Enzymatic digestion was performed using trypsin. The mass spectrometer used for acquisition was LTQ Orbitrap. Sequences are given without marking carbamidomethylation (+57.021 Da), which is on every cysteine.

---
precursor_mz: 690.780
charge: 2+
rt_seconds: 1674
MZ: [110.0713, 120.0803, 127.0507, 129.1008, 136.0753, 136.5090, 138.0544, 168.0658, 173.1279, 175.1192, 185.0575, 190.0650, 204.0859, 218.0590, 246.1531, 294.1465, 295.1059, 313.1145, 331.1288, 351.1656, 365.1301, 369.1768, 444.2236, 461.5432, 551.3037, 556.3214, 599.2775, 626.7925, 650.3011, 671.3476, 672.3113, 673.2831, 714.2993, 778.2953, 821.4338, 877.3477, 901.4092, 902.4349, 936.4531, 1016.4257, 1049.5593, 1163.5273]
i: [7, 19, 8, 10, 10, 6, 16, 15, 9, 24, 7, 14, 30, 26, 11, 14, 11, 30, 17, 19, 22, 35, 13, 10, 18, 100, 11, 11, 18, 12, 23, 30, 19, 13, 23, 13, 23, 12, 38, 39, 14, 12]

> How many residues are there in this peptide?
12 residues in total.

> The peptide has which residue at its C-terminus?
R = arginine.

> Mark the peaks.
mz,ion
175.1192,y(1)
246.1531,y(2)
556.3214,y(5)
671.3476,y(6)
901.4092,y(8)
1016.4257,y(9)
218.0590,b(2)
365.1301,b(3)
190.0650,a(2)
120.0803,F immonium

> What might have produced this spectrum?
- CGFDDDDPNVAR (confident, 99%)

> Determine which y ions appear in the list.
y1, y2, y5, y6, y8 and y9.